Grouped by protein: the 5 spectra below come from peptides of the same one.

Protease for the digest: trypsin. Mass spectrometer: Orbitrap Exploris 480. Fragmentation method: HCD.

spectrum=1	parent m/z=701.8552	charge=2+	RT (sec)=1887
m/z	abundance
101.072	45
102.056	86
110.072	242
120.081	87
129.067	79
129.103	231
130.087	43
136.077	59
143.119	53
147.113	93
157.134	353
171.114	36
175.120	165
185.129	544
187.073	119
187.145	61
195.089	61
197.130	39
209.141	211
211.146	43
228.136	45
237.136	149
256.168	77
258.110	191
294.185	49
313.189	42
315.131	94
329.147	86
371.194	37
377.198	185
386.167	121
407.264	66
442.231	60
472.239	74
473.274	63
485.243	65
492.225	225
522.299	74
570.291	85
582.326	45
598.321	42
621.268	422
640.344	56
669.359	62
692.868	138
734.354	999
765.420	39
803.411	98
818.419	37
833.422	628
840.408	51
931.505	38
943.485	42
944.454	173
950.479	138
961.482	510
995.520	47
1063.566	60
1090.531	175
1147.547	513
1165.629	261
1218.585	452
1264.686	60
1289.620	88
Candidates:
1. LAAGEQVLEDAMR, probability 99%
Peak labels:
immonium Q: 101.07
immonium E: 102.06
internal-AG: 129.07
a2: 157.13
y1: 175.12
b2: 185.13
internal-GE: 187.07
internal-QV: 228.14
b3: 256.17
internal-EQ: 258.11
b4: 313.19
internal-GEQ: 315.13
internal-AAGE: 329.15
y3: 377.20
internal-AGEQ: 386.17
b5: 442.23
y8-18^2: 472.24
y4: 492.23
b6: 570.29
y5: 621.27
b7: 669.36
y6: 734.35
b8-17: 765.42
y7: 833.42
y8-17: 944.45
y8: 961.48
y9: 1090.53
y10: 1147.55
y11: 1218.59
y12: 1289.62

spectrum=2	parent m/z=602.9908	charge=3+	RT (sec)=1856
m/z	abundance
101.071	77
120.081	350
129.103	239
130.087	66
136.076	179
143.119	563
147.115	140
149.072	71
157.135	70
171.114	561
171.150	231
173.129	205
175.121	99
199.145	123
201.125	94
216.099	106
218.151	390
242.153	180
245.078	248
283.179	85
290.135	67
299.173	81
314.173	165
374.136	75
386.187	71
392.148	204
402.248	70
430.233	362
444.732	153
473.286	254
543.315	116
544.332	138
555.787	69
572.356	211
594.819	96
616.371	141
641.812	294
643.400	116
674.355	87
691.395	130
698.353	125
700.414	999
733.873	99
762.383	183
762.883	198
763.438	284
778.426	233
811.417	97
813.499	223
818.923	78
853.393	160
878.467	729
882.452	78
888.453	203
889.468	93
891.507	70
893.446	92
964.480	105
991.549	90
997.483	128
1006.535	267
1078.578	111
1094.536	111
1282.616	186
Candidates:
1. AVIGAIGDIDAHMLPDAK, probability 99%
Peak labels:
y1-18: 129.10
y1-17: 130.09
a2: 143.12
y1: 147.12
b2: 171.11
y2-17: 201.13
y2: 218.15
internal-IGA: 242.15
internal-GAIG: 299.17
y4: 430.23
y5: 543.32
y10^2: 555.79
y12^2: 641.81
y6: 674.36
y13^2: 698.35
y14^2: 733.87
y15^2: 762.38
y15^2 13C: 762.88
y7: 811.42
y16^2: 818.92
y8: 882.45
y9: 997.48
y12: 1282.62
Likely also present: GASIDFGEIGIK [z=2] - b3 216.10, y6 616.37, y7 763.44, y8 878.47, y9 991.55, y10 1078.58

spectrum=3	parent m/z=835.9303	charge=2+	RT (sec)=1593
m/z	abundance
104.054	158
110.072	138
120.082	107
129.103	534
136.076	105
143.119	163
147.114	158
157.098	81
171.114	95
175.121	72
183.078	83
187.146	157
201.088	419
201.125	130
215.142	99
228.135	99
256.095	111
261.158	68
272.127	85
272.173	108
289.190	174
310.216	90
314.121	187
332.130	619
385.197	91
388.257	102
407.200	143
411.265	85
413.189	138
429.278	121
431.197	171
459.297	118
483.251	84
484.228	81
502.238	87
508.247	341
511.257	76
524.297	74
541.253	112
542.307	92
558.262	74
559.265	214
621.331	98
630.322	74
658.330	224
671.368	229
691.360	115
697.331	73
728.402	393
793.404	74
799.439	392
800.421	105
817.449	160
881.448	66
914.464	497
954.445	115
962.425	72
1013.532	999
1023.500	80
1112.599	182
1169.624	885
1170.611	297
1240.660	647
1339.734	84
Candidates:
1. EAMVAGVVDAGPDAVAAK, probability 99%
Peak labels:
immonium M: 104.05
y1-18: 129.10
internal-VA-28: 143.12
y1: 147.11
internal-GV: 157.10
internal-VA: 171.11
b2-18: 183.08
b2: 201.09
y2-17: 201.13
internal-VAG: 228.14
y3: 289.19
b3-18: 314.12
b3: 332.13
y4: 388.26
b4-18: 413.19
b4: 431.20
y5: 459.30
b5-18: 484.23
b5: 502.24
b6-18: 541.25
b6: 559.27
b7: 658.33
y7: 671.37
y8: 728.40
y9: 799.44
y10: 914.46
y11: 1013.53
y12: 1112.60
y13: 1169.62
y14: 1240.66
y15: 1339.73

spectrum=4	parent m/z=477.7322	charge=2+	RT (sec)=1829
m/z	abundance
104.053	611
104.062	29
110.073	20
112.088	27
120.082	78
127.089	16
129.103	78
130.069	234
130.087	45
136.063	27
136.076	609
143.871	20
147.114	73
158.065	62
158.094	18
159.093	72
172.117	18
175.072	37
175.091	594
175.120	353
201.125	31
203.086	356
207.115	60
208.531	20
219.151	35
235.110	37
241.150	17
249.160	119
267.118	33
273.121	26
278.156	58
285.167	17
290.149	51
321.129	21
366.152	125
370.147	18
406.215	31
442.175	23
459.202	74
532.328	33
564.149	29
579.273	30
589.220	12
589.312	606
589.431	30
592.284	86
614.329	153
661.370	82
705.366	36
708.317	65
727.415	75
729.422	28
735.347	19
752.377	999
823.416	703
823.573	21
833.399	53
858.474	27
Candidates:
1. MAYLWDR, probability 98%
Peak labels:
immonium M: 104.05
immonium R-17: 112.09
immonium Y: 136.08
y1-17: 158.09
immonium W: 159.09
a2: 175.09
y1: 175.12
b2: 203.09
internal-AY-28: 207.12
internal-AY: 235.11
y2-17: 273.12
y2: 290.15
b3: 366.15
y3-17: 459.20
y4: 589.31
y5-17: 735.35
y5: 752.38
y6: 823.42

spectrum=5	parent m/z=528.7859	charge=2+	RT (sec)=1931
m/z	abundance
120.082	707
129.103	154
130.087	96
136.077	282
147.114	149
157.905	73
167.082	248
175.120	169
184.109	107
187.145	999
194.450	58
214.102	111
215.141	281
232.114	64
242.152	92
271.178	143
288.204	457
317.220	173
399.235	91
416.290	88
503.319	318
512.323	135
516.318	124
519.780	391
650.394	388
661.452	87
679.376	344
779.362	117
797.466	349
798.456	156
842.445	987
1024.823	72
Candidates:
1. QMFFSVGLK, probability 99%
Peak labels:
immonium F: 120.08
y1-18: 129.10
y1-17: 130.09
y1: 147.11
a2: 232.11
y3: 317.22
y7^2: 399.24
y4: 416.29
y5: 503.32
p-18^2: 519.78
y6: 650.39
b7-18: 779.36
y7: 797.47

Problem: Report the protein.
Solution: Peptidase M16 (C3Y92_01585, A0A4P6HFW0, Solidesulfovibrio carbinolicus).

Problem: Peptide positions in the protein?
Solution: QMFFSVGLK (335-343), LAAGEQVLEDAMR (430-442), EAMVAGVVDAGPDAVAAK (603-620), MAYLWDR (816-822), AVIGAIGDIDAHMLPDAK (880-897).

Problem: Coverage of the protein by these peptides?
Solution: Of the 970 residues in the protein, the peptides cover 65, or 7%.